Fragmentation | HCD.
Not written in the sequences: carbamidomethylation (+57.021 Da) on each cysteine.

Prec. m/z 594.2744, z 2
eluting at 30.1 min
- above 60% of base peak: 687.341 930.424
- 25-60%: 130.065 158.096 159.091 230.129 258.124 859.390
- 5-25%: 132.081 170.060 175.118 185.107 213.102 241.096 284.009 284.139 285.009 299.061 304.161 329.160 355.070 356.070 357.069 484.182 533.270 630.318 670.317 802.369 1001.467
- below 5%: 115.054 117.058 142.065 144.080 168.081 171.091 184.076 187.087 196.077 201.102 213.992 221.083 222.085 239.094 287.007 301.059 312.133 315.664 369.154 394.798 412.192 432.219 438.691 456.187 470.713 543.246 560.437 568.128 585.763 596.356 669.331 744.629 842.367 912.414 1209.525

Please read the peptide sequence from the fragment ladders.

The uncharged mass of the precursor at m/z 594.2744 (2+) is 1186.534 Da.

Stepping through the y ions from the C-terminus, beginning from water plus a proton (19.018):
y1 175.118: +156.100 = R
y2 304.161: +129.043 = E
y3 432.219: +128.058 = Q
y4 533.270: +101.051 = T
y5 630.318: +97.048 = P
y6 687.341: +57.023 = G
y7 802.369: +115.028 = D
y8 859.390: +57.021 = G
y9 930.424: +71.034 = A
y10 1001.467: +71.043 = A
From: last y ion; to: whole peptide (MH+); difference: 186.07 = W

The b ions, taken from the N-terminus, build up from a proton (1.007):
b2 258.124: +257.117 = a gap that may be A + W, or E + Q (this step gives no order)
b3 329.160: +71.036 = A

Match = WAAGDGPTQER, mass (calc.) = 1186.537 Da.

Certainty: 99%
Peaks accounted for: 159.091 [imm(W)] | 175.118 [y1] | 230.129 [a2] | 258.124 [b2] | 304.161 [y2] | 315.664 [y5++] | 329.160 [b3] | 432.219 [y3] | 533.270 [y4] | 585.763 [precursor-NH3++] | 630.318 [y5] | 669.331 [y6-H2O] | 670.317 [y6-NH3] | 687.341 [y6] | 802.369 [y7] | 842.367 [y8-NH3] | 859.390 [y8] | 912.414 [y9-H2O] | 930.424 [y9] | 1001.467 [y10]